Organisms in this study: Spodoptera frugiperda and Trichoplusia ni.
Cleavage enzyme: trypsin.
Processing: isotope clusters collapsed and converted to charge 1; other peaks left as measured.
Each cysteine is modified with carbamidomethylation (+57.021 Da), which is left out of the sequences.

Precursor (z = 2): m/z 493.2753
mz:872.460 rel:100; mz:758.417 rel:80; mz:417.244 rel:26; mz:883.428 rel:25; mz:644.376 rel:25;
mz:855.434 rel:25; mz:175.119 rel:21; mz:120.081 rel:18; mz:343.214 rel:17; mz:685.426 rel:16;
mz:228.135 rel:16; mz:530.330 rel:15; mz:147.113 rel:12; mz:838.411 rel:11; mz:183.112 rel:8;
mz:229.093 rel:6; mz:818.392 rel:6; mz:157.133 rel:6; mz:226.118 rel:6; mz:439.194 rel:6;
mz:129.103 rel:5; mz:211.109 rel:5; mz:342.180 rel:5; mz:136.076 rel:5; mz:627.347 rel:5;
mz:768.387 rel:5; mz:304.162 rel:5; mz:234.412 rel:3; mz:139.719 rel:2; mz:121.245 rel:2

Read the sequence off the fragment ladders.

The precursor, m/z 493.2753 with charge state 2+, has neutral mass 984.536 Da.

y ions: C-terminus first, starting mass water plus a proton (19.018):
y1 175.119: +156.101 = R
y2 304.162: +129.043 = E
y3 417.244: +113.082 = L/I
y4 530.330: +113.086 = L/I
y5 644.376: +114.046 = N
y6 758.417: +114.041 = N
y7 872.460: +114.043 = N
Subtracting the last y ion from MH+: 113.08 = L/I

b ladder as read from the N-terminus, with a proton (1.007) as the base:
b2 228.135: +227.128 = a gap that fits A + R, or L/I + N, or Q + V (order open)
b3 342.180: +114.045 = N

Spectrum assigned to INNNLLER (calc. 984.535 Da). Caveat: nothing in these steps tells L from I.

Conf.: 99%
Fragment annotation: 175.119 [y1], 211.109 [b2-NH3], 228.135 [b2], 229.093 [internal NN], 304.162 [y2], 342.180 [b3], 417.244 [y3], 439.194 [b4-NH3], 530.330 [y4], 627.347 [y5-NH3], 644.376 [y5], 758.417 [y6], 855.434 [y7-NH3], 872.460 [y7]